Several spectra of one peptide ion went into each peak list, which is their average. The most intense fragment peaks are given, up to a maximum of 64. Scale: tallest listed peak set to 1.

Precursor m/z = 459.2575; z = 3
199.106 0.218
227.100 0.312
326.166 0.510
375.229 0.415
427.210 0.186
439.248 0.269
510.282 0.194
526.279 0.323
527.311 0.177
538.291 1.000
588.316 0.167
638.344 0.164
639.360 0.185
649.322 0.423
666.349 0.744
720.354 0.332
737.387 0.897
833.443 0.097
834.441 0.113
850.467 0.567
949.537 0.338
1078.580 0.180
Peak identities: y3+ (375.229); y4+ (538.291); y5+ (666.349); y6+ (737.387); y7+ (850.467); y8+ (949.537); y9+ (1078.580); y10++ (588.316); b4+ (427.210); b5+ (526.279); b6+ (639.360); y5-NH3+ (649.322); y6-NH3+ (720.354); y7-NH3+ (833.443); internal TP (199.106); internal PE (227.100); internal PEV (326.166); internal PEVI (439.248); internal PEVIA (510.282); internal PEVIAQ (638.344)
Candidates:
- VTPEVIAQYTVR (99%)
Modifications: none; Elemental formula: C62H102N16O19; Theoretical neutral mass: 1374.7507 Da; Share of listed intensity explained: 96%; Backbone bonds with an ion: 8 of 11

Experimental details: This sample is of Zea mays origin. Frag. method: CID.